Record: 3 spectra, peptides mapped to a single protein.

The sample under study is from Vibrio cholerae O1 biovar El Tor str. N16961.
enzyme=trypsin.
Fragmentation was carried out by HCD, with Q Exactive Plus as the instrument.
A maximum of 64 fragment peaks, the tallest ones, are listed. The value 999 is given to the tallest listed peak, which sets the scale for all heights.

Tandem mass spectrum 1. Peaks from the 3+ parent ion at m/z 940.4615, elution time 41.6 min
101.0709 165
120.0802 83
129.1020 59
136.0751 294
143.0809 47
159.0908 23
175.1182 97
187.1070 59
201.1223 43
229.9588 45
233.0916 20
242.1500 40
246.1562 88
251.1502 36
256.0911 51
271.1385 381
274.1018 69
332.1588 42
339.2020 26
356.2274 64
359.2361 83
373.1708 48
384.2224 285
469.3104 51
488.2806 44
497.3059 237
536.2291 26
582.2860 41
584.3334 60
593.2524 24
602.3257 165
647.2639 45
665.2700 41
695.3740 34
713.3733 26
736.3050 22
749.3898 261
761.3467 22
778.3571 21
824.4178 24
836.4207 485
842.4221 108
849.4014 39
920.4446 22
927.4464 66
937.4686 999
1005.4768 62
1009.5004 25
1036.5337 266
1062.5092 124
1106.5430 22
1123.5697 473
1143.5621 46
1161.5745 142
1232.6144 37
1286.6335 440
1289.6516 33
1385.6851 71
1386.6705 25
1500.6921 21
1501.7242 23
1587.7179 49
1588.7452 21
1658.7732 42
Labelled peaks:
  101.0709 Q immonium
  120.0802 F immonium
  136.0751 Y immonium
  143.0809 b2
  175.1182 y1
  187.1070 int(SV)
  201.1223 int(LS)
  242.1500 int(QI)
  246.1562 y2
  256.0911 int(ASD-H2O)
  271.1385 b3
  274.1018 int(ASD)
  356.2274 a4
  359.2361 y3
  373.1708 int(VASD)
  384.2224 b4
  469.3104 a5
  488.2806 y4
  497.3059 b5
  584.3334 b6
  602.3257 y5
  695.3740 b7-H2O
  713.3733 b7
  749.3898 y6
  824.4178 b8-H2O
  836.4207 y7
  842.4221 b8
  920.4446 y8-NH3
  937.4686 y8
  1005.4768 b9
  1036.5337 y9
  1062.5092 b10
  1106.5430 y10-NH3
  1123.5697 y10
  1143.5621 b11-H2O
  1161.5745 b11
  1232.6144 b12
  1286.6335 y11
  1385.6851 y12
Proposed peptide: AAQILSEEYGVASDVYSVTSFNELAR 0.99

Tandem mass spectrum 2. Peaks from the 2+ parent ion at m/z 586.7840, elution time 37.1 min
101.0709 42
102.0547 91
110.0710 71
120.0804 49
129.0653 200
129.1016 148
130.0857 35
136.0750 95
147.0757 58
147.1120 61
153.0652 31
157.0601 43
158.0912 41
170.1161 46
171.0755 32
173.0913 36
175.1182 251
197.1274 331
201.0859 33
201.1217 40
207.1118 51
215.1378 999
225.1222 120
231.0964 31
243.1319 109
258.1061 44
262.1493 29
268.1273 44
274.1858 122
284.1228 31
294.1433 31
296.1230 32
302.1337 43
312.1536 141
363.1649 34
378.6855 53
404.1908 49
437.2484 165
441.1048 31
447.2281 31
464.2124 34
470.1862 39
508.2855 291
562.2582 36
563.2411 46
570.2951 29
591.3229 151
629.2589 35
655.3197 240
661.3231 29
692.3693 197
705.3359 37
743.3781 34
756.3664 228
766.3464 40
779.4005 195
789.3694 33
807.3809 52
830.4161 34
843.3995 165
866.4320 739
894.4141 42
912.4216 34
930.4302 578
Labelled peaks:
  102.0547 a1
  136.0750 Y immonium
  158.0912 y1-NH3
  175.1182 y1
  201.1217 int(IS)
  215.1378 a2
  225.1222 b2-H2O
  243.1319 b2
  274.1858 y2
  312.1536 b3-H2O
  378.6855 y6^2
  437.2484 y3
  508.2855 y4
  591.3229 y5-CH4SO
  655.3197 y5
  692.3693 y6-CH4SO
  756.3664 y6
  779.4005 y7-CH4SO
  843.3995 y7
  866.4320 y8-CH4SO
  912.4216 y8-H2O
  930.4302 y8
Proposed peptide: EISSTM[+15.9949]AYVR 0.99

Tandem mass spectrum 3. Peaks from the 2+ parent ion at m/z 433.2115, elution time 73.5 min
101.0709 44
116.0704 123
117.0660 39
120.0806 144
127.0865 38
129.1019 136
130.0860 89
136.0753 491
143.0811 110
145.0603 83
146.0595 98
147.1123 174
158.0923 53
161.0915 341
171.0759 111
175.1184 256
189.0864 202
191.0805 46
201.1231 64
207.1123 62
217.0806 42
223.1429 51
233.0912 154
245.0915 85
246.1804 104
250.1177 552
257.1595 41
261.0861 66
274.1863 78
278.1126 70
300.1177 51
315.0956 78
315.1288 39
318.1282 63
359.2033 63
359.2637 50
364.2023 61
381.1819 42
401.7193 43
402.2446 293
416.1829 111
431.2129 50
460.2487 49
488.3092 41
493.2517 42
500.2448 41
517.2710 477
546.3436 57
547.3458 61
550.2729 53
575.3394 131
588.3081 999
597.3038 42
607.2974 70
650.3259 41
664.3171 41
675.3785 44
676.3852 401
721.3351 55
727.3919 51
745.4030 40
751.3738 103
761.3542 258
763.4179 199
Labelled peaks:
  101.0709 Q immonium
  136.0753 Y immonium
  158.0923 y1-NH3
  175.1184 y1
  250.1177 a2
  257.1595 y2-NH3
  261.0861 b2-NH3
  274.1863 y2
  278.1126 b2
  315.1288 int(ADQ)
  402.2446 y3
  500.2448 y4-NH3
  517.2710 y4
  588.3081 y5
  751.3738 y6
Proposed peptide: NYADQVR 0.99

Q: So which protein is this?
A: Pyruvate dehydrogenase E1 component (VC_2414, Q9KPF4).

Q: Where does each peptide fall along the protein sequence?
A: EISSTMAYVR (492-501), AAQILSEEYGVASDVYSVTSFNELAR (741-766), NYADQVR (806-812).

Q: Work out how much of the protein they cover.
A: 43 of 886 residues covered (5%).